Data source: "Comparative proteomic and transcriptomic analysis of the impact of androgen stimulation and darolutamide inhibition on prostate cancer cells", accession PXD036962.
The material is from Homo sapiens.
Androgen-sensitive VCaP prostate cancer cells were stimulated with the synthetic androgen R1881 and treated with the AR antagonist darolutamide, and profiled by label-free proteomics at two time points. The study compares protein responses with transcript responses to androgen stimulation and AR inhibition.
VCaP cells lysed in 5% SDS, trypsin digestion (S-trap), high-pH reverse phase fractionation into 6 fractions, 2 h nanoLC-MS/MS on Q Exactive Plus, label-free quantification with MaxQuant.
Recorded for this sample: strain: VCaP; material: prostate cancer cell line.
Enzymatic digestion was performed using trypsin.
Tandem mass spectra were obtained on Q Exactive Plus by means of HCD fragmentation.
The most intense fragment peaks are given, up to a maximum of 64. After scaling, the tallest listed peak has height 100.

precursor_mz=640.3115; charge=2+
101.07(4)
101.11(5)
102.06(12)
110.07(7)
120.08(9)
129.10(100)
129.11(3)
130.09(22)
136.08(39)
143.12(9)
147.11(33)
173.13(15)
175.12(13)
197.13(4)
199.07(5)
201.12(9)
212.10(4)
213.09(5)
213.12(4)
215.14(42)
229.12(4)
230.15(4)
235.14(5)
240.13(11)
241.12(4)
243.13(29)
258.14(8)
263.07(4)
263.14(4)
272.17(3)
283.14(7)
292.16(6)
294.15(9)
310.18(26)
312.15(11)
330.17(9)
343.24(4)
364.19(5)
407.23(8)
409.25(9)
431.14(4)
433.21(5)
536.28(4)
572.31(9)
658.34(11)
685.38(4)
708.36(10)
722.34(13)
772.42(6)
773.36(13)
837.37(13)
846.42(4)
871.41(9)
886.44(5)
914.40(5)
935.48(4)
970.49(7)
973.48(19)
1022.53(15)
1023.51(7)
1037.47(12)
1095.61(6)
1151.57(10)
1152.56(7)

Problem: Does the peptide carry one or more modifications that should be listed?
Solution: The answer is yes: oxidation on M10.

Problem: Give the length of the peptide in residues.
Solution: Length: 11 residues.

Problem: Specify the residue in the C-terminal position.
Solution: Lysine, written K.

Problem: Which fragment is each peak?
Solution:
147.11	y1
294.15	y2
407.23	y3
536.28	y4
722.34	y6
837.37	y7
1037.47	y9
243.13	b2
330.17	b3
129.10	y1-H2O
130.09	y1-NH3
230.15	y2-CH4SO
343.24	y3-CH4SO
658.34	y6-CH4SO
773.36	y7-CH4SO
973.48	y9-CH4SO
312.15	b3-H2O
215.14	a2
101.11	imm(K)
102.06	imm(E)

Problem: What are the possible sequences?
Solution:
#1 LESLDGEELM(ox)K (99%)
Likely interfering peptide: KESYSIYVYK [z=2] - b2 258.14, y2 310.18, y3 409.25, y4 572.31, b6 708.36, b7 871.41, b8 970.49, y8 1022.53, y9 1151.57